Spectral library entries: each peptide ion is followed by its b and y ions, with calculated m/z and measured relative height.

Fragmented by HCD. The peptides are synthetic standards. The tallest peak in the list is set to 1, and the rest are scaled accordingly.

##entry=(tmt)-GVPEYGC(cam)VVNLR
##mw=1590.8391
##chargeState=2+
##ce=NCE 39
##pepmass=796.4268
175.119: 0.400 y1
287.192: 1.000 b1
288.203: 0.110 y2
386.260: 0.460 b2
402.246: 0.040 y3
501.314: 0.080 y4
600.383: 0.040 y5
612.355: 0.290 b4
775.419: 0.080 b5
817.435: 0.050 y7
832.440: 0.110 b6
980.498: 0.150 y8
992.471: 0.140 b7
1091.539: 0.050 b8
1109.541: 0.040 y9
1206.594: 0.240 y10
1417.735: 0.030 b11
END

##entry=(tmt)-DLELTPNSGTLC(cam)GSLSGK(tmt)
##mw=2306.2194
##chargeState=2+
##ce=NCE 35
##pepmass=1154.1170
345.197: 0.440 b1
376.276: 0.170 y1
433.297: 0.230 y2
458.281: 0.230 b2
520.329: 0.290 y3
587.324: 1.000 b3
633.413: 0.130 y4
700.408: 0.670 b4
720.445: 0.100 y5
753.893: 0.030 y13^2
777.467: 0.240 y6
801.456: 0.650 b5
804.417: 0.010 y14^2
898.508: 0.020 b6
937.497: 0.250 y7
1012.551: 0.060 b7
1050.582: 0.140 y8
1099.583: 0.040 b8
1151.629: 0.060 y9
1156.605: 0.030 b9
1208.651: 0.110 y10
1257.652: 0.050 b10
1295.683: 0.120 y11
1370.736: 0.030 b11
1409.726: 0.070 y12
1506.778: 0.530 y13
1530.767: 0.020 b12
1607.826: 0.110 y14
1674.821: 0.030 b14
1720.910: 0.030 y15
1849.953: 0.010 y16
1963.037: 0.010 y17
END

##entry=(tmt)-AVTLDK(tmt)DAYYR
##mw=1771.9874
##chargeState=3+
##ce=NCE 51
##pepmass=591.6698
175.119: 1.000 y1
301.207: 0.860 b1
338.182: 0.180 y2
344.158: 0.020 y5^2
400.276: 0.490 b2
501.246: 0.080 y3
501.323: 0.430 b3
522.787: 0.030 y6^2
572.283: 0.840 y4
601.363: 0.260 b7^2
614.407: 0.100 b4
687.310: 0.090 y5
729.434: 0.290 b5
END

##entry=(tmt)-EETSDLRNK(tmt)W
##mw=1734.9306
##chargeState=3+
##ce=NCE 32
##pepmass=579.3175
359.213: 0.010 b1
473.295: 1.000 y5^2
488.255: 0.020 b2
530.777: 0.010 b7^2
562.355: 0.020 y2
589.303: 0.010 b3
624.849: 0.020 y8^2
689.370: 0.010 y9^2
791.362: 0.390 b5
END

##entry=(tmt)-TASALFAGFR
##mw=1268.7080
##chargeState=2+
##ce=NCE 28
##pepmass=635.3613
175.119: 1.000 y1
331.218: 0.709 b1
379.209: 0.108 y3
402.255: 0.430 b2
450.246: 0.151 y4
489.287: 0.237 b3
560.324: 0.462 b4
597.314: 0.204 y5
673.408: 0.936 b5
710.398: 0.183 y6
781.436: 0.183 y7
820.477: 0.581 b6
868.468: 0.505 y8
891.514: 0.505 b7
939.505: 0.677 y9
948.535: 0.613 b8
1095.604: 0.301 b9
END

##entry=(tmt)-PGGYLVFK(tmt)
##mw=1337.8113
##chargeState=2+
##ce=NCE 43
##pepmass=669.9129
327.223: 0.040 b1
376.276: 1.000 y1
384.244: 0.330 b2
441.266: 0.580 b3
523.344: 0.940 y2
604.329: 0.940 b4
622.413: 0.490 y3
717.413: 0.860 b5
735.497: 0.220 y4
816.482: 0.470 b6
898.560: 0.060 y5
955.581: 0.070 y6
963.550: 0.090 b7
1012.603: 0.080 y7
END

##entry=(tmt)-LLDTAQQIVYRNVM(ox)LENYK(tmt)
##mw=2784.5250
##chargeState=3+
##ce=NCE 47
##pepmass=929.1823
343.254: 1.000 b1
376.276: 0.470 y1
456.338: 0.320 b2
539.339: 0.220 y2
571.365: 0.870 b3
653.382: 0.170 y3
672.413: 0.390 b4
743.450: 0.370 b5
782.425: 0.090 y4
822.967: 0.020 b12^2
837.448: 0.060 y11^2
871.509: 0.300 b6
872.501: 0.120 b13^2
895.509: 0.040 y5
999.567: 0.210 b7
1112.651: 0.060 b8
1211.720: 0.020 b9
1374.783: 0.020 b10
END

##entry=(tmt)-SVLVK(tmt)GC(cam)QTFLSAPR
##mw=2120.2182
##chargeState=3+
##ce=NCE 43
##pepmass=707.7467
175.119: 0.434 y1
272.172: 0.475 y2
317.202: 1.000 b1
343.209: 0.172 y3
416.271: 0.950 b2
430.241: 0.222 y4
493.344: 0.323 b5^2
521.855: 0.162 b6^2
529.355: 0.858 b3
543.325: 0.151 y5
601.870: 0.212 b7^2
628.423: 0.323 b4
665.899: 0.273 b8^2
690.393: 0.151 y6
716.423: 0.242 b9^2
747.408: 0.071 y11^2
789.958: 0.091 b10^2
791.441: 0.091 y7
796.943: 0.030 y12^2
846.500: 0.040 b11^2
853.485: 0.020 y13^2
903.019: 0.020 y14^2
919.500: 0.051 y8
1079.530: 0.040 y9
1136.552: 0.192 y10
END

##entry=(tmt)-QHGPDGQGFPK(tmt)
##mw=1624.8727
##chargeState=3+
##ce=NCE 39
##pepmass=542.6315
120.081: 0.090 imm(F)
237.168: 0.170 y2^2
248.147: 0.060 b2^2
276.658: 0.100 b3^2
325.185: 0.030 b4^2
358.229: 0.140 b1
376.276: 0.200 y1
382.698: 0.250 b5^2
411.209: 0.140 b6^2
473.328: 1.000 y2
475.238: 0.190 b7^2
503.749: 0.350 b8^2
552.309: 0.180 b3
577.283: 0.020 b9^2
620.397: 0.040 y3
677.418: 0.140 y4
764.389: 0.050 b5
821.410: 0.040 b6
862.498: 0.030 y6
949.469: 0.010 b7
977.525: 0.010 y7
1006.490: 0.020 b8
END

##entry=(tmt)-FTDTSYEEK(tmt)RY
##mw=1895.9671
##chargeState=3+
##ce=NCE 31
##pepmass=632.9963
182.081: 0.030 y1
338.182: 0.020 y2
348.224: 0.490 y3^2
377.239: 0.090 b1
412.745: 0.210 y4^2
477.266: 0.030 y5^2
478.286: 0.040 b2
558.798: 0.040 y6^2
593.313: 0.620 b3
602.314: 0.050 y7^2
652.838: 1.000 y8^2
694.361: 0.070 b4
695.440: 0.010 y3
710.351: 0.050 y9^2
760.875: 0.140 y10^2
780.403: 0.090 b9^2
781.393: 0.180 b5
824.483: 0.010 y4
944.456: 0.050 b6
953.525: 0.010 y5
1073.499: 0.070 b7
1116.589: 0.010 y6
1202.542: 0.080 b8
END

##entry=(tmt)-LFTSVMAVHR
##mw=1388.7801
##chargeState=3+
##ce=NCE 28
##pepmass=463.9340
156.593: 0.030 y2^2
175.119: 0.130 y1
206.127: 0.050 y3^2
241.645: 0.100 y4^2
307.166: 0.300 y5^2
312.178: 0.190 y2
343.254: 0.090 b1
356.700: 0.060 y6^2
400.216: 0.030 y7^2
411.246: 0.350 y3
482.283: 0.850 y4
490.323: 0.120 b2
591.370: 0.160 b3
613.324: 1.000 y5
678.402: 0.730 b4
712.392: 0.110 y6
777.471: 0.520 b5
799.424: 0.050 y7
908.511: 0.070 b6
979.548: 0.040 b7
1078.617: 0.010 b8
END

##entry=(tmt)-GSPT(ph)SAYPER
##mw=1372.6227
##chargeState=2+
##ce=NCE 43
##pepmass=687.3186
175.119: 1.000 y1
287.192: 0.300 b1
304.162: 0.020 y2
374.224: 0.630 b2
401.214: 0.360 y3
471.276: 0.030 b3
564.278: 0.150 y4
635.315: 0.080 y5
722.347: 0.180 y6
END

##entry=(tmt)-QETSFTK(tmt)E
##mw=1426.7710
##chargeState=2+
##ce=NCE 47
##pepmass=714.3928
148.060: 0.050 y1
358.229: 0.990 b1
487.271: 1.000 b2
505.318: 0.330 y2
588.319: 0.500 b3
606.366: 0.320 y3
675.351: 0.540 b4
753.434: 0.130 y4
822.419: 0.210 b5
840.466: 0.120 y5
941.514: 0.130 y6
END

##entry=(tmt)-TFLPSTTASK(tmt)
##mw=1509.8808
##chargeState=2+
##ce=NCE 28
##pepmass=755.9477
331.218: 0.290 b1
376.276: 0.130 y1
460.766: 0.040 y7^2
463.308: 0.120 y2
478.286: 0.460 b2
517.308: 0.020 y8^2
534.345: 0.070 y3
591.370: 1.000 b3
635.393: 0.070 y4
688.423: 0.010 b4
736.440: 0.040 y5
775.455: 0.020 b5
823.472: 0.030 y6
876.503: 0.030 b6
920.525: 0.520 y7
977.551: 0.020 b7
1033.609: 0.070 y8
1048.588: 0.010 b8
1135.620: 0.010 b9
1180.677: 0.050 y9
END